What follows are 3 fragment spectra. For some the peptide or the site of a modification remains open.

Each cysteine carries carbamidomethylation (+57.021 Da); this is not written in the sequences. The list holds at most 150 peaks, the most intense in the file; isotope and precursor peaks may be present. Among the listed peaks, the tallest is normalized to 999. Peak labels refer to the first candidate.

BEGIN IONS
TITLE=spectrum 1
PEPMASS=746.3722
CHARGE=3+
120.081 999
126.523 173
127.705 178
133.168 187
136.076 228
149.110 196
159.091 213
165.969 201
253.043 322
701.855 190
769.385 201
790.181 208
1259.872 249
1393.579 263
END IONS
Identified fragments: {"769.385": "b(7)", "136.076": "immonium Y"}
Rank 1: (-17.03)-QGLPLNYLNYSGVANSDTVTK
How sure: 45%
Also possible: none of these, 55%
Neutral mass: 2236.095 Da

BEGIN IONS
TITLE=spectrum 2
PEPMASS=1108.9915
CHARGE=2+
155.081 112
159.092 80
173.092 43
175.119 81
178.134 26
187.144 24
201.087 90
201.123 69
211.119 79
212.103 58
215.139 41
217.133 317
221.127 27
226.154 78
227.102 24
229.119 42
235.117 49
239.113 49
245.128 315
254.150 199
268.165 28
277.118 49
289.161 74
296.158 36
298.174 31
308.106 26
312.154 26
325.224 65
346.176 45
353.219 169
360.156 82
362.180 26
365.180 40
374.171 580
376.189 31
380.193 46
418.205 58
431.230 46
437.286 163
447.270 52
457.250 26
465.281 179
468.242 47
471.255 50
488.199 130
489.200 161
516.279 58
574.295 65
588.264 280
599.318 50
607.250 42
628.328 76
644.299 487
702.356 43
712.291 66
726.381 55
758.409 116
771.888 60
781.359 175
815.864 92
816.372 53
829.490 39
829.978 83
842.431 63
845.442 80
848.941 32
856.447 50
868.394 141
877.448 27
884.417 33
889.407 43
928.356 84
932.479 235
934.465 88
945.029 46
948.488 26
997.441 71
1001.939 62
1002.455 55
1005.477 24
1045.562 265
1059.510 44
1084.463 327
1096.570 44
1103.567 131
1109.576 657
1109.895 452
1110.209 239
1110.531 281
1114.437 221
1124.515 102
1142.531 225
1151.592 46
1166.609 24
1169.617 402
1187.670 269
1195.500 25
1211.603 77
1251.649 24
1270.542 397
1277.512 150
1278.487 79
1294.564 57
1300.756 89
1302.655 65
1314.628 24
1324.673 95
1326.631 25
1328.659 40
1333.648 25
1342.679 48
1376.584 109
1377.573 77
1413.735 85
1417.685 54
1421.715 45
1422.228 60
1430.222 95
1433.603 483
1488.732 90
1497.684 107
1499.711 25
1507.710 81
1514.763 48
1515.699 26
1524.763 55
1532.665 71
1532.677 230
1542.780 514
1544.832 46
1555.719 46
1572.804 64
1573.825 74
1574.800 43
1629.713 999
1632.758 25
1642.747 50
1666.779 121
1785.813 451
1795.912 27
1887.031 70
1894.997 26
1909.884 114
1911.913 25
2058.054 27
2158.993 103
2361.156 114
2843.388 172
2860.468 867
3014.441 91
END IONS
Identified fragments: no ion series assigned
Rank 1: unidentified
Neutral mass: 2215.968 Da

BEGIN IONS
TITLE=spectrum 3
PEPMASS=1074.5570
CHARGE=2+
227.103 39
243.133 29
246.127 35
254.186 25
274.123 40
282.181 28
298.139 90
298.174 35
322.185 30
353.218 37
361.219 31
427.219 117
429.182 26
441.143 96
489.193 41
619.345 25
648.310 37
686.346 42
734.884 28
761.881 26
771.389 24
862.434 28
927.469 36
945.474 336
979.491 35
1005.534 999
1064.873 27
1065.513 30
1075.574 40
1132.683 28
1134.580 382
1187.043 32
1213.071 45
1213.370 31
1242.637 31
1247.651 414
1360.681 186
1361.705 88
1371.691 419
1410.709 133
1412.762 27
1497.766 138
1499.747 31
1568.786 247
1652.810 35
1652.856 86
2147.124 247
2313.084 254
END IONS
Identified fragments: no ion series assigned
Rank 1: unidentified
Neutral mass: 2147.099 Da

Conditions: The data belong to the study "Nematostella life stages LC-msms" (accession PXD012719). Taxonomy: Nematostella vectensis. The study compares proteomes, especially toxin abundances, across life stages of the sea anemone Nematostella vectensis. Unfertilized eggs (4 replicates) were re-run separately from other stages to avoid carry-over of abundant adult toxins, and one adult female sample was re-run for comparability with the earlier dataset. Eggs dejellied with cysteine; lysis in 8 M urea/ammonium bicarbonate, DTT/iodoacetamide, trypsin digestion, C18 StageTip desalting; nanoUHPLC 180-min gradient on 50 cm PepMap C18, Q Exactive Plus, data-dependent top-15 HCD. Digestion enzyme: trypsin. The peak lists were processed by MaxQuant, which moves fragments of known charge to their 1+ m/z.